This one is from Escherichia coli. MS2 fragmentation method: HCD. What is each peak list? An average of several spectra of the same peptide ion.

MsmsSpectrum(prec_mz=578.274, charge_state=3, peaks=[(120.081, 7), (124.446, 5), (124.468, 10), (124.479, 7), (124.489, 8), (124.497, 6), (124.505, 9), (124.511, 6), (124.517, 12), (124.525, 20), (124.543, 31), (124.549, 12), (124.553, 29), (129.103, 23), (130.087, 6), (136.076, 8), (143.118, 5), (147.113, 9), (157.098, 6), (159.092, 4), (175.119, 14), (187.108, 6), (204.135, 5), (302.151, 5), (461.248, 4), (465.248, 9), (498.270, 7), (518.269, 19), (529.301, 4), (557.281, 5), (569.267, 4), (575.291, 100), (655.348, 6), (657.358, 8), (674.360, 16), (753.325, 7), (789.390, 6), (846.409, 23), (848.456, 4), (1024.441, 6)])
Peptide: MTKY[Phospho]ALVGDVGGTNAR
How sure: 70%
Not ruled out: MT[Phospho]KYALVGDVGGTNAR, 20%
These differ only in where the modification sits.
Matched peaks (first sequence):
- VG-CO internal, 129.10
- Y immonium, 136.08
- VG internal, 157.10
- y(1), 175.12
- y(4), 461.25
- y(5), 518.27
- y(6)-H2O, 557.28
- y(6), 575.29
- y(7), 674.36
- y(8), 789.39
- y(9), 846.41